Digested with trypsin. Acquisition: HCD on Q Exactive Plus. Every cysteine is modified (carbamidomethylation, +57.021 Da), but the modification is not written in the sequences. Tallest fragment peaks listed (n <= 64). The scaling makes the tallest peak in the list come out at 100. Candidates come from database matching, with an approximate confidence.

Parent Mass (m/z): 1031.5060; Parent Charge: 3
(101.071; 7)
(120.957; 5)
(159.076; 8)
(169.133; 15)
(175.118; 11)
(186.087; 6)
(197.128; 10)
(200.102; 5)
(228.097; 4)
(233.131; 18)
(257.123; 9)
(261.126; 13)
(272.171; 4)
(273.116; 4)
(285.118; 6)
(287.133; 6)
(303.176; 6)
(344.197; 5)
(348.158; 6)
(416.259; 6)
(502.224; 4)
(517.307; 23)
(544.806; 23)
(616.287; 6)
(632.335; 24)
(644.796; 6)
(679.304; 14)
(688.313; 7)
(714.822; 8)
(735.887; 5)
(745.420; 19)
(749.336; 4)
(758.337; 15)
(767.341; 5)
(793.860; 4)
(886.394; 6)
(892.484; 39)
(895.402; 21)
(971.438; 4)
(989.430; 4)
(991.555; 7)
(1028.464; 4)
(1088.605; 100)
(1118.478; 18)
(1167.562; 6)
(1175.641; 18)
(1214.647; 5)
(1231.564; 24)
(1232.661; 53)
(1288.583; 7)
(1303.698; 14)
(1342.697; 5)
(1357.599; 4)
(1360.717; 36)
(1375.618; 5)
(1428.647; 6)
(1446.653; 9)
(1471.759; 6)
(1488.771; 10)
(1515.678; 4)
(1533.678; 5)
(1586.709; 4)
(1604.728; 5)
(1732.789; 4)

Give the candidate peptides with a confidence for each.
{"M[+15.9949]ISLFDHEEIGSASAQGAGSPVFIDTLQR": "high, 99%"}

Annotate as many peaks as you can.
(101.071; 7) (immonium Q)
(120.957; 5) (unknown)
(159.076; 8) (SA internal)
(169.133; 15) (unknown)
(175.118; 11) (y1)
(186.087; 6) (QG internal)
(197.128; 10) (b2-CH4SO)
(200.102; 5) (AQ internal)
(228.097; 4) (unknown)
(233.131; 18) (a2)
(257.123; 9) (AQG internal)
(261.126; 13) (b2)
(272.171; 4) (unknown)
(273.116; 4) (GAGS internal)
(285.118; 6) (unknown)
(287.133; 6) (SAQ internal)
(303.176; 6) (y2)
(344.197; 5) (PVF internal)
(348.158; 6) (b3)
(416.259; 6) (y3)
(502.224; 4) (unknown)
(517.307; 23) (y4)
(544.806; 23) (y9 2+)
(616.287; 6) (b10 2+)
(632.335; 24) (y5)
(644.796; 6) (b11 2+)
(679.304; 14) (b12-H2O 2+)
(688.313; 7) (b12 2+)
(714.822; 8) (b13-H2O 2+)
(735.887; 5) (y14-H2O 2+)
(745.420; 19) (y6)
(749.336; 4) (unknown)
(758.337; 15) (b14-H2O 2+)
(767.341; 5) (b14 2+)
(793.860; 4) (b15-H2O 2+)
(886.394; 6) (b17-H2O 2+)
(892.484; 39) (y7)
(895.402; 21) (b17 2+)
(971.438; 4) (unknown)
(989.430; 4) (b8)
(991.555; 7) (y8)
(1028.464; 4) (unknown)
(1088.605; 100) (y9)
(1118.478; 18) (b9)
(1167.562; 6) (b10-CH4SO)
(1175.641; 18) (y10)
(1214.647; 5) (y11-H2O)
(1231.564; 24) (b10)
(1232.661; 53) (y11)
(1288.583; 7) (b11)
(1303.698; 14) (y12)
(1342.697; 5) (y13-H2O)
(1357.599; 4) (b12-H2O)
(1360.717; 36) (y13)
(1375.618; 5) (b12)
(1428.647; 6) (b13-H2O)
(1446.653; 9) (b13)
(1471.759; 6) (y14-NH3)
(1488.771; 10) (y14)
(1515.678; 4) (b14-H2O)
(1533.678; 5) (b14)
(1586.709; 4) (b15-H2O)
(1604.728; 5) (b15)
(1732.789; 4) (b16)

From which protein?
Aspartyl aminopeptidase (AXG93_1712s1670, A0A176VZ18), residues 433 to 461.